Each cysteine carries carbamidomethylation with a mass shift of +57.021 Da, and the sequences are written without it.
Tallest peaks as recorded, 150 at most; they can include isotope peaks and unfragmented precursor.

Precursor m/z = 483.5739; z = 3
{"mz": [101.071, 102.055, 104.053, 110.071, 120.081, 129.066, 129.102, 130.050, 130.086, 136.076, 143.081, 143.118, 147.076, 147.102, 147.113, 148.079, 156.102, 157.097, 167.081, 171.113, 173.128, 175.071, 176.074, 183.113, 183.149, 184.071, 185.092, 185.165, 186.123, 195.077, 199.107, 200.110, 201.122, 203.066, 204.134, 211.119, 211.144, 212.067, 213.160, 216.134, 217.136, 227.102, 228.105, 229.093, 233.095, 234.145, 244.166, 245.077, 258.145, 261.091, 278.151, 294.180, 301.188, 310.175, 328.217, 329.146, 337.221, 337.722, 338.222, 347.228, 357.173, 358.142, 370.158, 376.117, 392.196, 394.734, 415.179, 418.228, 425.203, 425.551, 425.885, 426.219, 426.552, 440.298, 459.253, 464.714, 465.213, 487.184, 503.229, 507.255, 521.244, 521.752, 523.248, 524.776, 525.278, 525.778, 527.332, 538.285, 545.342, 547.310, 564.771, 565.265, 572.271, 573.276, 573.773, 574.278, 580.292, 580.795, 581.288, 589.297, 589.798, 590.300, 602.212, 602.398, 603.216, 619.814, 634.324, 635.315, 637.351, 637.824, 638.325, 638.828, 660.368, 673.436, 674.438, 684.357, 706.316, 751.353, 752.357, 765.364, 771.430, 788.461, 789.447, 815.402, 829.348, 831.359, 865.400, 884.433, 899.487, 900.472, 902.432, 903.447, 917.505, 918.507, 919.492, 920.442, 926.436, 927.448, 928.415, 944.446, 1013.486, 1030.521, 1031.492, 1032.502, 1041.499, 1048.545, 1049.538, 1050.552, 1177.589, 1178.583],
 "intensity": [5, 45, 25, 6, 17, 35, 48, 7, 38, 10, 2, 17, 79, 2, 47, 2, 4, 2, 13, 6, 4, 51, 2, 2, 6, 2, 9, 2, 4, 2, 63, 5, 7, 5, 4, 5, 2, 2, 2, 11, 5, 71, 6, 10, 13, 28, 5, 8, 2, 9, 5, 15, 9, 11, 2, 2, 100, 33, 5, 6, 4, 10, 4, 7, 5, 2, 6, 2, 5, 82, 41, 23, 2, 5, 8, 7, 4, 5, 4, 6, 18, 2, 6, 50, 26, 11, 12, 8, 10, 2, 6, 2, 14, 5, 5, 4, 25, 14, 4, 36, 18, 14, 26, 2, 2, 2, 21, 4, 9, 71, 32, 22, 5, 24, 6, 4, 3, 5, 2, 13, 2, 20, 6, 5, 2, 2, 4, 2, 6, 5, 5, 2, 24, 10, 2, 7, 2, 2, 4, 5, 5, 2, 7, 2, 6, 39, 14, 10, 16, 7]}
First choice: SSPEMEDARVLSK [99%]
Formula: C59H101N17O23S
Share of listed intensity explained: 73%
Measured neutral mass: 1447.700 Da
Stretches of unproven order: R9-V10
Assignments: y1 +K at 147.113 | y2 +S at 234.145 | y3 +L at 347.228 | y5 +RV at 602.398 | y6 +A at 673.436 | y6(2+) at 337.221 | y7 +D at 788.461 | y7(2+) at 394.734 | y8 +E at 917.505 | y8(2+) at 459.253 | y9 +M at 1048.545 | y9(2+) at 524.776 | y10 +E at 1177.589 | y10(2+) at 589.297 | y11(2+) +P at 637.824 | y11(3+) at 425.551 | b2 +SS at 175.071 | y1-H2O at 129.102 | y1-NH3 at 130.086 | y2-H2O at 216.134 | y6-H2O(2+) at 328.217 | y7-NH3 at 771.430 | y8-H2O at 899.487 | y8-NH3 at 900.472 | y10-H2O(2+) at 580.292 | a2 at 147.076 | int SP-CO at 157.097 | int SP-H2O at 167.081 | int LS-CO at 173.128 | int LS-H2O at 183.113 | int SP at 185.092 | int VL-CO at 185.165 | int PE-CO at 199.107 | int LS at 201.122 | int VL at 213.160 | int PE at 227.102 | int EM-CO at 233.095 | int ED at 245.077 | int EM at 261.091 | int PEM at 358.142 | int MED at 376.117 | int ARVL at 440.298 | int PEME at 487.184 | int PEMED at 602.212 | imm E at 102.055 | imm M at 104.053 | a2+i at 148.079 | b2+i at 176.074 | int PE-CO+i at 200.110 | int PE+i at 228.105 | y6(2+)+i at 337.722 | y6(2+)+2i at 338.222 | y11(3+)+i at 425.885 | y11(3+)+2i at 426.219 | y11(3+)+3i at 426.552 | y9(2+)+i at 525.278 | y9(2+)+2i at 525.778 | y10-H2O(2+)+i at 580.795 | y10(2+)+i at 589.798 | y10(2+)+2i at 590.300 | int PEMED+i at 603.216 | y11(2+)+i at 638.325 | y11(2+)+2i at 638.828 | y6+i at 674.438 | y8+i at 918.507 | y10+i at 1178.583

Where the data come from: The sample material stems from Homo sapiens. Digestion protease: trypsin. Method used for fragmentation: HCD.